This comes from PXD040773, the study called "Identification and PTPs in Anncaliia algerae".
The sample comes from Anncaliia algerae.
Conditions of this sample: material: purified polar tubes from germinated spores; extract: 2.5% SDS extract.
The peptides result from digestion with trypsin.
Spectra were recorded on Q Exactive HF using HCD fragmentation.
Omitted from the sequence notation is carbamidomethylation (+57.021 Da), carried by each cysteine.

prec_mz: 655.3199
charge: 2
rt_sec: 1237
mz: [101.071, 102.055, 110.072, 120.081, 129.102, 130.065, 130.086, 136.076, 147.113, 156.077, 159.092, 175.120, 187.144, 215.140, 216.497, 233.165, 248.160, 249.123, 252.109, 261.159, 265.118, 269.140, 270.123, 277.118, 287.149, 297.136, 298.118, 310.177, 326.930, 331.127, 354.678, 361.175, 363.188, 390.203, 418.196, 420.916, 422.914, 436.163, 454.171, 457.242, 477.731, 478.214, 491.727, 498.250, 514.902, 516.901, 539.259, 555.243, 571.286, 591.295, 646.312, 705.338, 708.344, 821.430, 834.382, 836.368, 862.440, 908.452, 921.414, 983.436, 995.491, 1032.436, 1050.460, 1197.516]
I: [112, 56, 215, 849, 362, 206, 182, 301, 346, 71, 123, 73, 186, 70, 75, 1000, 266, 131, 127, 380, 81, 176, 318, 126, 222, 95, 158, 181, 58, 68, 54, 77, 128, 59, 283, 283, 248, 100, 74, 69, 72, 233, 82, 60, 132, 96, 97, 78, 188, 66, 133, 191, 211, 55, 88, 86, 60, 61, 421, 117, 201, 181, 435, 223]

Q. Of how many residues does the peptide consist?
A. 10 residues.

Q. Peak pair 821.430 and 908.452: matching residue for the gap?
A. Here the gap is 87.022, a match for serine (S) with its residue mass of 87.032.

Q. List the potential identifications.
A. QWSSIHNFYK [confident]

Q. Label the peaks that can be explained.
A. a1 101.071 | imm(H) 110.072 | imm(F) 120.081 | y1-H2O 129.102 | y1-NH3 130.086 | imm(Y) 136.076 | y1 147.113 | imm(W) 159.092 | a2 287.149 | b2-H2O 297.136 | b2-NH3 298.118 | y2 310.177 | y5²⁺ 354.678 | b6-H2O²⁺ 361.175 | b7-H2O²⁺ 418.196 | y3 457.242 | b8-H2O²⁺ 491.727 | y8²⁺ 498.250 | y4 571.286 | y9²⁺ 591.295 | precursor-H2O²⁺ 646.312 | y5 708.344 | y6 821.430 | b7-NH3 836.368 | y7 908.452 | b8-NH3 983.436 | y8 995.491